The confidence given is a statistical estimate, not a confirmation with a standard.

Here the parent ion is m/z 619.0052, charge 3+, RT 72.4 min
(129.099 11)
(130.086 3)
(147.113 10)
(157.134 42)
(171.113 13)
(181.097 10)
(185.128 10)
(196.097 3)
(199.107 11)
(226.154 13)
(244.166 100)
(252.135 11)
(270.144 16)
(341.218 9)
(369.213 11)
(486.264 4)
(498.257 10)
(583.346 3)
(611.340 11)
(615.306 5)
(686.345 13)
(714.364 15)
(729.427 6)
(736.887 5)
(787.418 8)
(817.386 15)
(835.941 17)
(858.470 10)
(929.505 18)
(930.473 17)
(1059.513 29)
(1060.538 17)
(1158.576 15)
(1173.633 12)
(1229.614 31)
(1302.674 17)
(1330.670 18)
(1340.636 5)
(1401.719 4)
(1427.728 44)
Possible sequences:
  AIPTAVELMAETIRDPK: 99%
PTMs: none
Molecular formula: C81H139N21O26S
Bonds covered: 11 of 16
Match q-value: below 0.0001
Protein: Mitochondrial-processing peptidase subunit alpha (SMACR_00087, A0A8S8ZDQ6)
Taxon: Sordaria macrospora
Precursor neutral mass: 1853.994 Da
Identified fragments: y1-NH3 = 130.086 | y1 = 147.113 | a2 = 157.134 | internal-AV = 171.113 | internal-PT-H2O = 181.097 | b2 = 185.128 | internal-PT = 199.107 | y2-H2O = 226.154 | y2 = 244.166 | internal-PTA-H2O = 252.135 | internal-PTA = 270.144 | internal-PTAV = 369.213 | internal-TIRD = 486.264 | internal-PTAVE = 498.257 | internal-PTAVEL = 611.340 | y6 = 729.427 | y13(2+) = 736.887 | y14(2+) = 787.418 | y15(2+) = 835.941 | y7 = 858.470 | y8 = 929.505 | y9 = 1060.538 | y10 = 1173.633 | y11 = 1302.674

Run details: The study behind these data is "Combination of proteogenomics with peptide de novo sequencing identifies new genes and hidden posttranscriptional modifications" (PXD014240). Species sampled: Sordaria macrospora. Conditions of this sample: strain: R19027 (wild type); genotype: wild type; genome: PRJNA391581; material: mycelium; time: 7 days; medium: BMM liquid medium; method: trypsin digestion, pH 8. The peptides come from proteins digested with trypsin.